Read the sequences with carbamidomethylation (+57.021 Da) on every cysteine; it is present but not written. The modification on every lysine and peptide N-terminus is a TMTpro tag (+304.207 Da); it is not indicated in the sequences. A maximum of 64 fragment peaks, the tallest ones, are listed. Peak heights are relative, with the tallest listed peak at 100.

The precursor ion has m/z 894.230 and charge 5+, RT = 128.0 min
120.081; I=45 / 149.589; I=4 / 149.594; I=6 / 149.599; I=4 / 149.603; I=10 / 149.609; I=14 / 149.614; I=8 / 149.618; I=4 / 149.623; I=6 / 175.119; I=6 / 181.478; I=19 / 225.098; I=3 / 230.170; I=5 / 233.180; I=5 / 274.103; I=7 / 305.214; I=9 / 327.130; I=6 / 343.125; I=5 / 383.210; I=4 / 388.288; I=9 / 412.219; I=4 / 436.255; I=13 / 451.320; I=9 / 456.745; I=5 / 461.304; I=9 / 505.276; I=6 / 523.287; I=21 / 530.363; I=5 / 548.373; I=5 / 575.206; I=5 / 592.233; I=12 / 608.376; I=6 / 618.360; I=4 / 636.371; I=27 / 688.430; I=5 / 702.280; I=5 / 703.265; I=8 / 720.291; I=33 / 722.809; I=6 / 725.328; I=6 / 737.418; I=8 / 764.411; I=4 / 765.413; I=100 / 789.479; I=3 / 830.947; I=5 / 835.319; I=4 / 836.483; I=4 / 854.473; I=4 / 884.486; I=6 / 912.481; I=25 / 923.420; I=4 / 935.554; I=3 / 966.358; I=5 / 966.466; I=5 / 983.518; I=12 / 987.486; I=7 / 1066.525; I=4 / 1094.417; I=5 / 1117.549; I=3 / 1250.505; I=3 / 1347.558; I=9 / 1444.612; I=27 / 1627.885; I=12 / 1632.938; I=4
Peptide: MSLEFATGDSTQPNGGLSHTGTPKPPGVQMDQPCCR 0.90
Backbone bonds with an ion: 17 of 35 | Order not fixed by the main ion series: T7-T20, G21-T22, P23-K24, G27-V28, P33-C35
Fragment matches:
120.081	Imm-F
175.119	y1
225.098	internal-SH
274.103	internal-TGD
305.214	intact tag
436.255	b1
505.276	b2-H2O
523.287	b2
530.363	internal-PK
575.206	y4-NH3
592.233	y4
608.376	a3
618.360	b3-H2O
636.371	b3
688.430	internal-GTPK
703.265	y5-NH3
720.291	y5
722.809	y12^2+
737.418	a4
765.413	b4
835.319	y6
884.486	a5
912.481	b5
966.358	y7
983.518	b6
987.486	y14^2+
1066.525	y16^2+
1094.417	y8
1250.505	y10
1347.558	y11
1444.612	y12

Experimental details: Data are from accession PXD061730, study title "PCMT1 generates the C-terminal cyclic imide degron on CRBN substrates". Organisms in this study: Homo sapiens and Mus musculus. Sample details: run type: fraction series; material: hippocampus; tmt channels: wild type and Crbn knockout mice (4 each); fraction: 10. For digestion, trypsin was used. MS instrument: Orbitrap Eclipse | fragmentation: HCD.